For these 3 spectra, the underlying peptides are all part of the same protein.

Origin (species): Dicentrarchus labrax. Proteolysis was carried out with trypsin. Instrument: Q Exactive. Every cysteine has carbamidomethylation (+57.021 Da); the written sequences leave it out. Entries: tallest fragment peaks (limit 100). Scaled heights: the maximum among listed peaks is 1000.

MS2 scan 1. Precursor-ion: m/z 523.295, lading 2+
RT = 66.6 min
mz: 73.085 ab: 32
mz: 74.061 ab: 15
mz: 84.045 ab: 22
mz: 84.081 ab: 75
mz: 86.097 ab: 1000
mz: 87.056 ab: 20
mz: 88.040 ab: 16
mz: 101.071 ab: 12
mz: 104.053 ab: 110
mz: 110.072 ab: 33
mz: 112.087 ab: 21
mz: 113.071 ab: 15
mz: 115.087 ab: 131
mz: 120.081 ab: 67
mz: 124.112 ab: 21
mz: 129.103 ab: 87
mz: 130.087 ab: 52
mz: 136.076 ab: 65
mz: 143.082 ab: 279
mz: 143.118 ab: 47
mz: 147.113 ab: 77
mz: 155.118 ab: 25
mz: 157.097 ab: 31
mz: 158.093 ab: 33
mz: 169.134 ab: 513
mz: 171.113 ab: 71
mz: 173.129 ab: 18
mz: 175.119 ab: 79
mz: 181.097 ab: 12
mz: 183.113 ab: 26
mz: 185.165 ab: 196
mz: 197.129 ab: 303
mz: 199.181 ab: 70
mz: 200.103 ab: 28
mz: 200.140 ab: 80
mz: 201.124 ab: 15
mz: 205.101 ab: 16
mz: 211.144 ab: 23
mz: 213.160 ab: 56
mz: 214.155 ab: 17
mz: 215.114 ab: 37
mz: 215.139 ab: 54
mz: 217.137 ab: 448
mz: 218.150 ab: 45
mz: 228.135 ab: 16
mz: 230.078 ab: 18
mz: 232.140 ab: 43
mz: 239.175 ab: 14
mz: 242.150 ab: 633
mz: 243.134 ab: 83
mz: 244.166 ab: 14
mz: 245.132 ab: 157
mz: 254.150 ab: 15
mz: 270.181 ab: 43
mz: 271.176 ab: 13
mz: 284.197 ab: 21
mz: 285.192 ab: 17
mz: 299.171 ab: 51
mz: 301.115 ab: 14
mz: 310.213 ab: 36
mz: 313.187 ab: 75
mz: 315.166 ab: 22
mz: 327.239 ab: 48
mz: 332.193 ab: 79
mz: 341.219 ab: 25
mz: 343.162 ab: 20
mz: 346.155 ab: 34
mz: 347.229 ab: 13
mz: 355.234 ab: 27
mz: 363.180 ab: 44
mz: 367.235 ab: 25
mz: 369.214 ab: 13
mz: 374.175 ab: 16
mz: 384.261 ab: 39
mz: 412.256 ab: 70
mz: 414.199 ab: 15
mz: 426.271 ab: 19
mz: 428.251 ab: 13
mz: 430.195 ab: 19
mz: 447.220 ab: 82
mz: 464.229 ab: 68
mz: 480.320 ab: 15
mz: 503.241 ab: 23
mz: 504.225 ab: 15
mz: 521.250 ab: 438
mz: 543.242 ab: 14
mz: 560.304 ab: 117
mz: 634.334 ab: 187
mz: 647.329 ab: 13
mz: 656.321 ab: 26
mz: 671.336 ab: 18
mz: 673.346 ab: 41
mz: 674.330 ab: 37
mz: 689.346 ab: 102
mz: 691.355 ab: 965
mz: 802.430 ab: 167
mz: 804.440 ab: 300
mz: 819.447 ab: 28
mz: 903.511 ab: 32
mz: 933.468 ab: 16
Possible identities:
#1 AAVIGLGTMGR (confidence 0.99)
Fragment annotation: 175.119 -> y1 +R | 232.140 -> y2 +G | 363.180 -> y3 +M | 464.229 -> y4 +T | 521.250 -> y5 +G | 634.334 -> y6 +L | 691.355 -> y7 +G | 804.440 -> y8 +I | 903.511 -> y9 +V | 143.082 -> b2 +AA | 242.150 -> b3 +V | 355.234 -> b4 +I | 412.256 -> b5 +G | 158.093 -> y1-NH3 | 215.114 -> y2-NH3 | 346.155 -> y3-NH3 | 503.241 -> y5-H2O | 504.225 -> y5-NH3 | 673.346 -> y7-H2O | 674.330 -> y7-NH3 | 115.087 -> a2 | 214.155 -> a3 | 327.239 -> a4 | 384.261 -> a5 | 143.118 -> int(AV-CO) | 171.113 -> int(AV) | 185.165 -> int(VI-CO) | 213.160 -> int(VI) | 228.135 -> int(GLG) | 270.181 -> int(VIG) | 284.197 -> int(AVI) | 341.219 -> int(AVIG) | 74.061 -> immonium T | 86.097 -> immonium L/I | 104.053 -> immonium M | 112.087 -> immonium R-NH3

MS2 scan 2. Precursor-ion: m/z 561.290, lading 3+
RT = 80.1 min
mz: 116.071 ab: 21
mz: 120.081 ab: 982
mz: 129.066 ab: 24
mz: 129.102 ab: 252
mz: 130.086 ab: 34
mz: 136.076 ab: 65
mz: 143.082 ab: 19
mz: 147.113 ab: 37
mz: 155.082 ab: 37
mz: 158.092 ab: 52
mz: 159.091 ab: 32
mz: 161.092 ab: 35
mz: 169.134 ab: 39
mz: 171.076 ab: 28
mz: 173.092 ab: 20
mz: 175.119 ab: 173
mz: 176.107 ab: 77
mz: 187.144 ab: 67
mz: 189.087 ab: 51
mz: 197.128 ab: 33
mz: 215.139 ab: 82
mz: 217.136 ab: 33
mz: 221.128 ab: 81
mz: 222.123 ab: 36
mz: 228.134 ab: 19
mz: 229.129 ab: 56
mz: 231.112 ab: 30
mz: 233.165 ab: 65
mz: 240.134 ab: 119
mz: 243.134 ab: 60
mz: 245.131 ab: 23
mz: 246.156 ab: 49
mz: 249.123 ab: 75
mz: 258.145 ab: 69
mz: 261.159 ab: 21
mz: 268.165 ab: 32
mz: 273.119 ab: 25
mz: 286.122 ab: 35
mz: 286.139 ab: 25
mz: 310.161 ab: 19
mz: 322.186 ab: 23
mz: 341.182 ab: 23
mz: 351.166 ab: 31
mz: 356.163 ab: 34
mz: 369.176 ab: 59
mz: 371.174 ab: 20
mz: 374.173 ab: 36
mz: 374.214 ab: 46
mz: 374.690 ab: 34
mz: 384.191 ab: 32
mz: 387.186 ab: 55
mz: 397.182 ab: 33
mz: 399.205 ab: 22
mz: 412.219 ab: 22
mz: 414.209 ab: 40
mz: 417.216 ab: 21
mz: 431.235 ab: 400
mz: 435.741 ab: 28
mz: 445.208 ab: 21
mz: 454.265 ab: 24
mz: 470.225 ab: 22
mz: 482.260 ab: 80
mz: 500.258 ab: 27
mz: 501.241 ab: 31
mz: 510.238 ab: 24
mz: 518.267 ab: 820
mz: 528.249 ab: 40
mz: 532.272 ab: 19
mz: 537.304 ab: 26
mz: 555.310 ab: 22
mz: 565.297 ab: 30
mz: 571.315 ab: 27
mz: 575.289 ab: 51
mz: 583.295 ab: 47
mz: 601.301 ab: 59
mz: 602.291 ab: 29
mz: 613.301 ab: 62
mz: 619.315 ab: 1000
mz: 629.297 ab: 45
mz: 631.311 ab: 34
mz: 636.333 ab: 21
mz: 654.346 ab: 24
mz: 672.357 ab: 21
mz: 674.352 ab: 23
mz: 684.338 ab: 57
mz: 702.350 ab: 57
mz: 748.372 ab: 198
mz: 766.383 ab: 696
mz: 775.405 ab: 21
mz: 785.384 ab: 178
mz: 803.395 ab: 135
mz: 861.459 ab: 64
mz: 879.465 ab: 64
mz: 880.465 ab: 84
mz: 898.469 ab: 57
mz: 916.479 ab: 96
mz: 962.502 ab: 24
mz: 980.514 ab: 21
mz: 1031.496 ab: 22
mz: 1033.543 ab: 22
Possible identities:
#1 EKELMATLFTSGQAR (confidence 0.99)
Fragment annotation: 175.119 -> y1 +R | 246.156 -> y2 +A | 374.214 -> y3 +Q | 431.235 -> y4 +G | 518.267 -> y5 +S | 619.315 -> y6 +T | 310.161 -> y6(2+) | 766.383 -> y7 +F | 879.465 -> y8 +L | 980.514 -> y9 +T | 258.145 -> b2 +EK | 387.186 -> b3 +E | 631.311 -> b5 +LM | 702.350 -> b6 +A | 803.395 -> b7 +T | 916.479 -> b8 +L | 532.272 -> b9(2+) +F | 158.092 -> y1-NH3 | 229.129 -> y2-NH3 | 414.209 -> y4-NH3 | 500.258 -> y5-H2O | 501.241 -> y5-NH3 | 601.301 -> y6-H2O | 602.291 -> y6-NH3 | 748.372 -> y7-H2O | 374.690 -> y7-H2O(2+) | 861.459 -> y8-H2O | 962.502 -> y9-H2O | 1033.543 -> y10-H2O | 240.134 -> b2-H2O | 369.176 -> b3-H2O | 482.260 -> b4-H2O | 613.301 -> b5-H2O | 684.338 -> b6-H2O | 785.384 -> b7-H2O | 898.469 -> b8-H2O | 674.352 -> a6 | 775.405 -> a7 | 155.082 -> int(AT-H2O) | 161.092 -> int(TS-CO) | 171.076 -> int(TS-H2O) | 173.092 -> int(AT) | 187.144 -> int(TL-CO) | 189.087 -> int(TS) | 197.128 -> int(TL-H2O) | 215.139 -> int(TL) | 217.136 -> int(LM-CO) | 221.128 -> int(FT-CO) | 231.112 -> int(FT-H2O) | 233.165 -> int(LF-CO) | 243.134 -> int(EL) | 245.131 -> int(LM) | 249.123 -> int(FT) | 261.159 -> int(LF) | 273.119 -> int(SGQ) | 356.163 -> int(ELM-H2O) | 374.173 -> int(ELM) | 417.216 -> int(LMAT) | 445.208 -> int(ELMA) | 120.081 -> immonium F

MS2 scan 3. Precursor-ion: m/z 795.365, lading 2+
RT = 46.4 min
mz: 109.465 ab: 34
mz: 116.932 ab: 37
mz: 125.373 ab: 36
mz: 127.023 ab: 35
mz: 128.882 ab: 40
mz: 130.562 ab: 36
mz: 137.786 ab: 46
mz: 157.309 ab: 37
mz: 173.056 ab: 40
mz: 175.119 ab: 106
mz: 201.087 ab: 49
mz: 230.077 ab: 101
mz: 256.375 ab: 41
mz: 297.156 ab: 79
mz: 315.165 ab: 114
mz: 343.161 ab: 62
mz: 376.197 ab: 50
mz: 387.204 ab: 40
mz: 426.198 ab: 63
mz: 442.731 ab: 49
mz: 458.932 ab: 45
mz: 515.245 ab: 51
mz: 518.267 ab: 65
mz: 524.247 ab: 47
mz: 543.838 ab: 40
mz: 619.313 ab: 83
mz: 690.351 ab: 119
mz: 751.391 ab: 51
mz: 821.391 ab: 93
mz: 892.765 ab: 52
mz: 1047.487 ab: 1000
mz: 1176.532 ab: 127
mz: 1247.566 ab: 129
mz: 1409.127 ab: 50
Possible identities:
#1 GDGLAEPEMATGQSAR (confidence 0.99)
Fragment annotation: 175.119 -> y1 +R | 518.267 -> y5 | 619.313 -> y6 +T | 690.351 -> y7 +A | 821.391 -> y8 +M | 1047.487 -> y10 +PE | 524.247 -> y10(2+) | 1176.532 -> y11 +E | 1247.566 -> y12 +A | 173.056 -> b2 +GD | 230.077 -> b3 +G | 343.161 -> b4 +L | 515.245 -> y10-H2O(2+) | 315.165 -> a4 | 201.087 -> int(AE)

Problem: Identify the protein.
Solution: Peroxisomal bifunctional enzyme (ehhadh, A0A8C4NT06).

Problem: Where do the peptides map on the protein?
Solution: EKELMATLFTSGQAR (251-265), AAVIGLGTMGR (299-309), GDGLAEPEMATGQSAR (532-547).

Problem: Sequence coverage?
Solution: Sequence coverage is 6% (42 of 719 residues).